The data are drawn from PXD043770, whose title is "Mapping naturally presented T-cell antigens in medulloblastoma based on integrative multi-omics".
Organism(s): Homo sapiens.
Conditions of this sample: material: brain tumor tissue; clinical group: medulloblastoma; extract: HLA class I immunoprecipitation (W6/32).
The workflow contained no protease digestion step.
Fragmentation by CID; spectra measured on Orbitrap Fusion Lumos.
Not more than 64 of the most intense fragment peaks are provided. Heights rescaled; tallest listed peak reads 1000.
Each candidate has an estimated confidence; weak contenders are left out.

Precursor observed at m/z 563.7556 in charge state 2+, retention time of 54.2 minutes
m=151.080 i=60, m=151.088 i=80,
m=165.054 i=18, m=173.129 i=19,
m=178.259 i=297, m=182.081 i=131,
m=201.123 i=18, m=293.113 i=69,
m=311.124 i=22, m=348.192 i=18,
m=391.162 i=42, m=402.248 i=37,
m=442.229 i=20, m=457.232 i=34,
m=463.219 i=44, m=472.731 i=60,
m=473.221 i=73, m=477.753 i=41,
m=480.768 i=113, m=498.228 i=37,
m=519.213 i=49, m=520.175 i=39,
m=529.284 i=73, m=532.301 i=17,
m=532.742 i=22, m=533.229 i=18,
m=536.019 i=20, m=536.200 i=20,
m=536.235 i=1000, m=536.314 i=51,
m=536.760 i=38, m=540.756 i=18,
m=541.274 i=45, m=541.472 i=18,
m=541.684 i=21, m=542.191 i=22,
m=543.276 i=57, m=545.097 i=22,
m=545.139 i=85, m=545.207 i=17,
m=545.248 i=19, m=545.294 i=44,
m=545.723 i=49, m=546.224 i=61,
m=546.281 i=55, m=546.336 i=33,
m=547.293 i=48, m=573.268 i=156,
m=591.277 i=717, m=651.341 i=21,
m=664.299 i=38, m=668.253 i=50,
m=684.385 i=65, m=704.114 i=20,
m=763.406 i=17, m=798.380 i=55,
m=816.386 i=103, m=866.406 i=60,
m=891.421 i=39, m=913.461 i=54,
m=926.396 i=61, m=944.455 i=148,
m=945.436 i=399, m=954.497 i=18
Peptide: TVFDQPQEY (very strong, 99%)
Mods: none; Molecular formula: C51H71N11O18; Monoisotopic mass: 1125.4979 Da; Error: -1.1 ppm; Matched intensity: 56%; Cleavages seen: 6 of 8; Protein: DnaJ homolog subfamily A member 3, mitochondrial (DNAJA3, Q96EY1); Position in protein: 203-211; Precursor neutral mass: 1125.497 Da
Marked peaks:
m=151.080 i=60 (?), m=151.088 i=80 (?),
m=165.054 i=18 (?), m=173.129 i=19 (a2),
m=178.259 i=297 (?), m=182.081 i=131 (y1),
m=201.123 i=18 (b2), m=293.113 i=69 (y2-H2O),
m=311.124 i=22 (y2), m=348.192 i=18 (b3),
m=391.162 i=42 (internal FDQ), m=402.248 i=37 (?),
m=442.229 i=20 (?), m=457.232 i=34 (?),
m=463.219 i=44 (b4), m=472.731 i=60 (?),
m=473.221 i=73 (?), m=477.753 i=41 (?),
m=480.768 i=113 (?), m=498.228 i=37 (?),
m=519.213 i=49 (y4-NH3), m=520.175 i=39 (?),
m=529.284 i=73 (?), m=532.301 i=17 (?),
m=532.742 i=22 (?), m=533.229 i=18 (?),
m=536.019 i=20 (?), m=536.200 i=20 (?),
m=536.235 i=1000 (y4), m=536.314 i=51 (?),
m=536.760 i=38 (?), m=540.756 i=18 (?),
m=541.274 i=45 (?), m=541.472 i=18 (?),
m=541.684 i=21 (?), m=542.191 i=22 (?),
m=543.276 i=57 (?), m=545.097 i=22 (?),
m=545.139 i=85 (?), m=545.207 i=17 (?),
m=545.248 i=19 (?), m=545.294 i=44 (?),
m=545.723 i=49 (?), m=546.224 i=61 (?),
m=546.281 i=55 (?), m=546.336 i=33 (?),
m=547.293 i=48 (?), m=573.268 i=156 (b5-H2O),
m=591.277 i=717 (b5), m=651.341 i=21 (?),
m=664.299 i=38 (y5), m=668.253 i=50 (?),
m=684.385 i=65 (?), m=704.114 i=20 (?),
m=763.406 i=17 (?), m=798.380 i=55 (b7-H2O),
m=816.386 i=103 (b7), m=866.406 i=60 (?),
m=891.421 i=39 (?), m=913.461 i=54 (?),
m=926.396 i=61 (y7), m=944.455 i=148 (?),
m=945.436 i=399 (b8), m=954.497 i=18 (?)